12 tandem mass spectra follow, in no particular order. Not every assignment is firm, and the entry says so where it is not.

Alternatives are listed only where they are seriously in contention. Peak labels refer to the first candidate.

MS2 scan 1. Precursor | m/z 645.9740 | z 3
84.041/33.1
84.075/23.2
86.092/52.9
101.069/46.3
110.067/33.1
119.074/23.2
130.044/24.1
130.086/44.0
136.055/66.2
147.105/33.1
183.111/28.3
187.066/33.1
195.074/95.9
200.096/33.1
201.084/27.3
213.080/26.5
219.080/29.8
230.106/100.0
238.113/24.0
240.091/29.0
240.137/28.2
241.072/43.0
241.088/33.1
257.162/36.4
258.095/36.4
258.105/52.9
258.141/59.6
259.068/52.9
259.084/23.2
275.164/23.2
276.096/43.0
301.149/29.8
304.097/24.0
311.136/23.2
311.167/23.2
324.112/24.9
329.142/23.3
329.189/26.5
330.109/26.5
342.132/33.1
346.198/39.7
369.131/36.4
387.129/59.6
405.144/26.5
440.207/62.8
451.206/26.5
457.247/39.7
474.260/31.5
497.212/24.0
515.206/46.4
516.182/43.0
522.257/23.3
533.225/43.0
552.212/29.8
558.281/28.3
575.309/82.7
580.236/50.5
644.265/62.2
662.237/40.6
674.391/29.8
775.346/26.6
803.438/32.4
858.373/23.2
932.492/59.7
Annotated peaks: 101.07 is a1, 130.09 is y1-NH3, 258.10 is b2-H2O, 258.11 is int. AGE, 258.14 is y2-NH3, 259.07 is b2-NH3, 275.16 is y2, 276.10 is b2, 301.15 is int. TQA, 330.11 is b3-NH3, 346.20 is y3, 387.13 is b4-NH3, 457.25 is y4-NH3, 474.26 is y4, 516.18 is b5-NH3, 522.26 is y9-NH3++, 558.28 is y5-NH3, 575.31 is y5, 662.24 is b6, 674.39 is y6, 803.44 is y7, 858.37 is b8-H2O
Top hit: QM[Oxidation]AGEEITQEEVTQAQK
Conf.: fairly confident, 90%
Source protein: UPF0342 protein YheA (yheA, O07542)

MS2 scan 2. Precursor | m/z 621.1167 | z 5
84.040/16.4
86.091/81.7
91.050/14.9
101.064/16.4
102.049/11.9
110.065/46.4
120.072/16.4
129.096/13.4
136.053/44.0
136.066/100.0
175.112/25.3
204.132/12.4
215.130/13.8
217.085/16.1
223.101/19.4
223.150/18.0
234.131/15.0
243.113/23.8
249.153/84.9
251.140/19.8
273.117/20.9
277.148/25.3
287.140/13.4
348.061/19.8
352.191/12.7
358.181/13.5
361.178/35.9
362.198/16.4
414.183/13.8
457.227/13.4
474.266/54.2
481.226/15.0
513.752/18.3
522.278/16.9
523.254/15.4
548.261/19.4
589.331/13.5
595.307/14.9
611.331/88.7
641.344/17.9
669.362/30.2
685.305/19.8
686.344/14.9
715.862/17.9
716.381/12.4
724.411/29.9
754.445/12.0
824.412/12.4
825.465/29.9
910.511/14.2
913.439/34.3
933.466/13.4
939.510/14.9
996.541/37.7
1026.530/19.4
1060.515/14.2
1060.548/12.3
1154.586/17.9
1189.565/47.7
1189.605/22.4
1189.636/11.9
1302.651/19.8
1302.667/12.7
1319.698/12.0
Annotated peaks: 273.12 is int. GNT, 287.14 is y2-NH3, 361.18 is y3, 474.27 is y4, 481.23 is b7++, 522.28 is int. RHVE, 611.33 is y5, 715.86 is b11++, 724.41 is y6, 825.47 is y7, 933.47 is b24+++, 939.51 is y8, 996.54 is y9, 1060.52 is b8, 1189.57 is b9, 1302.65 is b10
Top hit: YIEDFRHVEIQVLADNYGNTIHLGER
Conf.: confident, 99%
Source protein: Biotin carboxylase 1 (accC1, P49787)

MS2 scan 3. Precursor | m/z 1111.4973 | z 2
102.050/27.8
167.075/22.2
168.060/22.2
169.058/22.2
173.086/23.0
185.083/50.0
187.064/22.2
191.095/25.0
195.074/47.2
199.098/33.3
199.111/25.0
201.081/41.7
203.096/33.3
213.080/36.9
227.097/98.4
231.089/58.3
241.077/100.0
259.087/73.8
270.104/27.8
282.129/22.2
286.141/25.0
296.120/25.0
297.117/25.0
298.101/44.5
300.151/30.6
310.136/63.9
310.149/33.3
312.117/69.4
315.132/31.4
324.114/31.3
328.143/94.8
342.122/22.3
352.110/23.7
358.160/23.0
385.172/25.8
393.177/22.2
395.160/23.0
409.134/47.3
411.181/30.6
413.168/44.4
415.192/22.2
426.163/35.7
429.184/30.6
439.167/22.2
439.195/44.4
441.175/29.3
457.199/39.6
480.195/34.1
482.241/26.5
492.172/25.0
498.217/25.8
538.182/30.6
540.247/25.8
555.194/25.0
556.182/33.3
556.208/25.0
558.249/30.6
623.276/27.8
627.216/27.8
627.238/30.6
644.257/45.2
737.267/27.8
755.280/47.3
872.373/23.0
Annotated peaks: 169.06 is b2-NH3, 297.12 is b3-H2O, 298.10 is b3-NH3, 315.13 is b3, 426.16 is b4-H2O, 555.19 is b5-H2O, 556.18 is b5-NH3, 627.22 is b6-NH3, 644.26 is b6, 755.28 is b7-H2O, 872.37 is b8
Top hit: QGEEEAEVAEETAPETETTTA
Conf.: tentative, 60%

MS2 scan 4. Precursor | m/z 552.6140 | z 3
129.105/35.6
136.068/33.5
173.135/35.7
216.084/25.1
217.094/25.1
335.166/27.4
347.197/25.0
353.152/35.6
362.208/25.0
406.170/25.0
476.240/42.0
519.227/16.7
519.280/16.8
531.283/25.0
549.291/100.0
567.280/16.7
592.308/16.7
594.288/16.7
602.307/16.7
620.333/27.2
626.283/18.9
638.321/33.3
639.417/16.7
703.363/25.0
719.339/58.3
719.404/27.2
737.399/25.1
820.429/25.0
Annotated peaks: 347.20 is y3, 353.15 is b4, 476.24 is y4, 567.28 is b6, 638.32 is b7, 737.40 is b8, 820.43 is b9-H2O
Top hit: HGGTITAVTVGGEEAEK
Conf.: fairly confident, 90%
Source protein: Electron transfer flavoprotein subunit beta (etfB, P94550)

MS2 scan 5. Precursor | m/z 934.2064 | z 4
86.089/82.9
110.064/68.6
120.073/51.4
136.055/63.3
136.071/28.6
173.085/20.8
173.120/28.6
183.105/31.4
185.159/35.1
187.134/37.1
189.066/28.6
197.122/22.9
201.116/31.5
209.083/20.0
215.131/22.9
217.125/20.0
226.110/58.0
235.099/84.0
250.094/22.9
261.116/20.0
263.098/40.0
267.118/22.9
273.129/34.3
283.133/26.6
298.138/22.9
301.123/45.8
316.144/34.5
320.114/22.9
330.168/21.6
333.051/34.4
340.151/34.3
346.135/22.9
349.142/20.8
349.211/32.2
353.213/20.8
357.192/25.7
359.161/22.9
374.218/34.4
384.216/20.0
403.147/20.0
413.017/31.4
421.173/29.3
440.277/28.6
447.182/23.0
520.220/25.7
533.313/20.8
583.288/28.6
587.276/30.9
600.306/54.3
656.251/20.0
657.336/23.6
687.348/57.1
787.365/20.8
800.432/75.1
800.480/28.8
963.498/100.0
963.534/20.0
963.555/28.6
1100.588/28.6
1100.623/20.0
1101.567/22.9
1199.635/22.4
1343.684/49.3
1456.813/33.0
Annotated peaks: nothing assigned
Top hit: no reliable match

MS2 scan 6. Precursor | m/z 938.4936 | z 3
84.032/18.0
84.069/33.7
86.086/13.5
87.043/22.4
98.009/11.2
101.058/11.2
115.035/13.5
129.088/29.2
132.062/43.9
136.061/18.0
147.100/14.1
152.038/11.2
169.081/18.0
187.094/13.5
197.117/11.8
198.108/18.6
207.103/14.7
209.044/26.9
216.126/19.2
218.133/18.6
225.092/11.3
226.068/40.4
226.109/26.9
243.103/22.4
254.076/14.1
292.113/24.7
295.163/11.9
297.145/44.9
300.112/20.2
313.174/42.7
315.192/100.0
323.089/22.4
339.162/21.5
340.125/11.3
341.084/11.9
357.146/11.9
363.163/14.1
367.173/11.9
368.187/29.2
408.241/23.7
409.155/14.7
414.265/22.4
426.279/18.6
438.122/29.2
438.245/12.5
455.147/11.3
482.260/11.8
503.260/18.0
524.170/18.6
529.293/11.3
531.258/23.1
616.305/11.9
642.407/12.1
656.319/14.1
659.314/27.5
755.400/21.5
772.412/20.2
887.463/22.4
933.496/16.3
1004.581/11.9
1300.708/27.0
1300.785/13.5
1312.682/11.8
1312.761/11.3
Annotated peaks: 225.09 is b2-H2O, 243.10 is b2, 313.17 is y6-NH3++, 340.13 is b4-NH3, 357.15 is b4, 414.27 is y4, 455.15 is b5-NH3, 529.29 is y5, 933.50 is y8, 1300.71 is y12
Top hit: NQGGDSSIVDDPSKLPQAAYQIDVPAK
Conf.: tentative, 60%

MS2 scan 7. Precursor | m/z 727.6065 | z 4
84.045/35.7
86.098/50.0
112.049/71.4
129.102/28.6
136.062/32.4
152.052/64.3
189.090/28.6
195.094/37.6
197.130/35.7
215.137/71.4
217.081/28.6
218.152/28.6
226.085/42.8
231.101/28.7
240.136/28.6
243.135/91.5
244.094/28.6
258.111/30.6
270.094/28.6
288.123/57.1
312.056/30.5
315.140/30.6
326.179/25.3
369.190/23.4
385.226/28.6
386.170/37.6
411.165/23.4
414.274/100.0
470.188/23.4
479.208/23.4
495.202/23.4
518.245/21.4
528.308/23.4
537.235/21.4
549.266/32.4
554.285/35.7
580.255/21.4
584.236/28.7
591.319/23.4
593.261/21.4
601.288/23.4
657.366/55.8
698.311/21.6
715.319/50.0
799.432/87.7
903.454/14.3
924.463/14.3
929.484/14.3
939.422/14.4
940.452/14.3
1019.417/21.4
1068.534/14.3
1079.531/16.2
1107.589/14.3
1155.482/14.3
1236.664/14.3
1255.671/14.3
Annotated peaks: 84.05 is E-H2O immonium, 86.10 is L/I immonium, 129.10 is y1-H2O, 215.14 is a2, 218.15 is y2, 240.14 is int. PAA, 243.14 is b2, 258.11 is int. EGA, 288.12 is int. TEG, 326.18 is b3-H2O, 386.17 is int. QEQ, 414.27 is y4, 528.31 is y5, 601.29 is b6, 657.37 is y6, 698.31 is b7-NH3, 715.32 is b7, 799.43 is y8, 1068.53 is y11-H2O
Top hit: IETEGANPAEQKQEQPAASEAAENPVAK
Conf.: fairly confident, 90%
Source protein: Lipoamide acyltransferase component of branched-chain alpha-keto acid dehydrogenase complex (bfmBB, P37942)

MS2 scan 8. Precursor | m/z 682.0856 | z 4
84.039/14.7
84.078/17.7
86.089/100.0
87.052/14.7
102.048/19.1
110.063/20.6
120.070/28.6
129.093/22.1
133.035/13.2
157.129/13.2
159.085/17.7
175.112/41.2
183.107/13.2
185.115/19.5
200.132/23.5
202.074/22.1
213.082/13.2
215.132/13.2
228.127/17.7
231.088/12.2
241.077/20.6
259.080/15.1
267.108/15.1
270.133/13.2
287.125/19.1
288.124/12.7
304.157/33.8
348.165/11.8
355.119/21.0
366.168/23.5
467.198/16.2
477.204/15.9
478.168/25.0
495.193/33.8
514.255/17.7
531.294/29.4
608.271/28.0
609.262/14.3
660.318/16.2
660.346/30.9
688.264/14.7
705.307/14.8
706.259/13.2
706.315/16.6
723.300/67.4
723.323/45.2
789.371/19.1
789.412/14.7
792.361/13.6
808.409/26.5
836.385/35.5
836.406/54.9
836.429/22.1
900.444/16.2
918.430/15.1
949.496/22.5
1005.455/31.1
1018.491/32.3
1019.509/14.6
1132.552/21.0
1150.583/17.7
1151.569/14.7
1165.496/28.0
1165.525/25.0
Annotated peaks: 304.16 is y2, 467.20 is a4, 478.17 is b4-NH3, 495.19 is b4, 514.26 is y4-NH3, 531.29 is y4, 608.27 is b5, 705.31 is b6-H2O, 723.30 is b6, 723.32 is y12-NH3++, 789.37 is y6, 836.39 is b7, 836.41 is y14-H2O++, 918.43 is y7, 1005.46 is y8, 1018.49 is b9-H2O, 1132.55 is b10-H2O, 1165.50 is y9
Top hit: NNEHLDILSNIAIIC[Carbamidomethyl]SEEENIER
Conf.: fairly confident, 90%
Source protein: Mannitol-specific phosphotransferase enzyme IIA component (mtlF, C0H3V2)

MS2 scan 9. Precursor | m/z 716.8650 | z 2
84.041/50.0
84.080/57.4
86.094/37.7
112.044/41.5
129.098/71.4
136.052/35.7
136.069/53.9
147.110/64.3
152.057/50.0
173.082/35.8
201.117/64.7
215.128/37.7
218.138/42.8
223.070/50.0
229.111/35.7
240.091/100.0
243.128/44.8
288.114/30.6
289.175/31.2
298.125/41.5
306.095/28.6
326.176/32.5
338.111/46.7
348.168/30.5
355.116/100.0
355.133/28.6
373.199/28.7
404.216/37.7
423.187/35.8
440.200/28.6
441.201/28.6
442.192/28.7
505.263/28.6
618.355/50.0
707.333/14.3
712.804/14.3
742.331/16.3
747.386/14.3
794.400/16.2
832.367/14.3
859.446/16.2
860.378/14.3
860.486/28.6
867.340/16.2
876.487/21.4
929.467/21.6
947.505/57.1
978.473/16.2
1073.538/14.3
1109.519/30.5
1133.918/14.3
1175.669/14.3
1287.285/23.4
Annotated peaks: 84.08 is K-NH3 immonium, 86.09 is L/I immonium, 404.22 is y4, 505.26 is y5, 618.36 is y6, 747.39 is y7, 860.49 is y8, 947.51 is y9
Top hit: EQDLSIELTDAAK
Conf.: fairly confident, 90%
Source protein: Negative regulator of genetic competence ClpC/MecB (clpC, P37571)

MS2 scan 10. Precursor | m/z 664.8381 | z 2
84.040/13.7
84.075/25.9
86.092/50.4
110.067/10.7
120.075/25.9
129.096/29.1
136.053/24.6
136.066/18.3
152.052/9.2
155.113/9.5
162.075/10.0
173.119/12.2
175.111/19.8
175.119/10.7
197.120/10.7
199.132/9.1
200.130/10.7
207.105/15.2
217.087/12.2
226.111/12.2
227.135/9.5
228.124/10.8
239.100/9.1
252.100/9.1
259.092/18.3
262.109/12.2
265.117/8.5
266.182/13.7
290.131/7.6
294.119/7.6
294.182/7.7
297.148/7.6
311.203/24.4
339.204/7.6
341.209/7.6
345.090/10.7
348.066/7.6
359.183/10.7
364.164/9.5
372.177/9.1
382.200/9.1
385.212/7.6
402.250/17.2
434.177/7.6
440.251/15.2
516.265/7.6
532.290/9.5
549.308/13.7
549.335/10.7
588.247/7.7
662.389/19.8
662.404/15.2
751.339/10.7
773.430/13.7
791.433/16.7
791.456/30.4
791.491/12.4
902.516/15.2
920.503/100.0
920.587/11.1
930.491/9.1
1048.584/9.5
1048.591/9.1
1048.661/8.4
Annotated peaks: 175.12 is y1, 311.20 is b3-H3PO4, 385.21 is y3-NH3, 402.25 is y3, 440.25 is b4-H3PO4, 532.29 is y4-NH3, 549.31 is y4, 662.40 is y5, 773.43 is y6-H2O, 791.43 is y6, 1048.58 is y8
Top hit: S[Phospho]LKEELFNLR
Conf.: confident, 99%
Source protein: Large ribosomal subunit protein uL29 (rpmC, P12873)

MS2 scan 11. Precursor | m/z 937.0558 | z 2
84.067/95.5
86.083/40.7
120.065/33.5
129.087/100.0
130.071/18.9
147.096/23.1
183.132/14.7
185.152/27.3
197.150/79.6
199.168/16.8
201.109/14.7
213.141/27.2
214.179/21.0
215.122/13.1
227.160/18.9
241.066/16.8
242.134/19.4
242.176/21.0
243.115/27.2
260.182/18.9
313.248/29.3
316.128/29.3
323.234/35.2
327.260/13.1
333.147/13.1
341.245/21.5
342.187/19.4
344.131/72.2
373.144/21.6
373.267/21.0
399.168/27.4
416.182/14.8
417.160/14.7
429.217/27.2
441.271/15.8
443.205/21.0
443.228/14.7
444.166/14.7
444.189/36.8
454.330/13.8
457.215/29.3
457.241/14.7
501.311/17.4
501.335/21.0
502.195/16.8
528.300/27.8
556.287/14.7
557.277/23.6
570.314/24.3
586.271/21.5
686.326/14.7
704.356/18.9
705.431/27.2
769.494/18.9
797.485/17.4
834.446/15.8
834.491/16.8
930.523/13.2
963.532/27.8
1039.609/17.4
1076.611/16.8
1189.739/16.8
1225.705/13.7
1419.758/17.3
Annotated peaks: 454.33 is b4, 501.34 is y5, 705.43 is y7, 797.49 is b7, 834.49 is y8, 963.53 is y9, 1039.61 is b9, 1076.61 is y10, 1419.76 is y13
Top hit: KIVLDDLIEEGFGALIK
Conf.: fairly confident, 90%
Source protein: (R,R)-butanediol dehydrogenase (bdhA, O34788)

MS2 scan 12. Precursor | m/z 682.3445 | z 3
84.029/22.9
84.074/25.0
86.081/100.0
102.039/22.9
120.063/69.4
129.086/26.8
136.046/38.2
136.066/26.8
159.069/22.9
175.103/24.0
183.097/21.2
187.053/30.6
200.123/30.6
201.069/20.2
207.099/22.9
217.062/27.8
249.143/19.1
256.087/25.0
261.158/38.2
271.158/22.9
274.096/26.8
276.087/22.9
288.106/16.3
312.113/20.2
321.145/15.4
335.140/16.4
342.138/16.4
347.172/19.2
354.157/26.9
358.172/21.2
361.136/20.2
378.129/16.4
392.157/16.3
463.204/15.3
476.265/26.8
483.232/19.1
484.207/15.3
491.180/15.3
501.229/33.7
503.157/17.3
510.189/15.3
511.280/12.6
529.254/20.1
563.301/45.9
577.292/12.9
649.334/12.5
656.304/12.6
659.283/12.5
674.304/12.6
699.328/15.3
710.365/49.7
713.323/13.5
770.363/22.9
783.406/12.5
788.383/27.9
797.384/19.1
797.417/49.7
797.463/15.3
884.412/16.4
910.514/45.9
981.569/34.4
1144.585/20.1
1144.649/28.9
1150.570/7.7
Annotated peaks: 347.17 is y6-NH3++, 476.27 is y4, 484.21 is b5-NH3, 501.23 is b5, 563.30 is y5, 710.37 is y6, 797.38 is y7, 884.41 is b9-NH3, 1144.59 is y10
Top hit: QVSGESEALYALSFSGMIR
Conf.: fairly confident, 90%
Source protein: Surfactin synthase subunit 2 (srfAB, Q04747)

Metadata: This one is from Bacillus subtilis. Protease used: trypsin. Acquisition was done on TripleTOF 5600.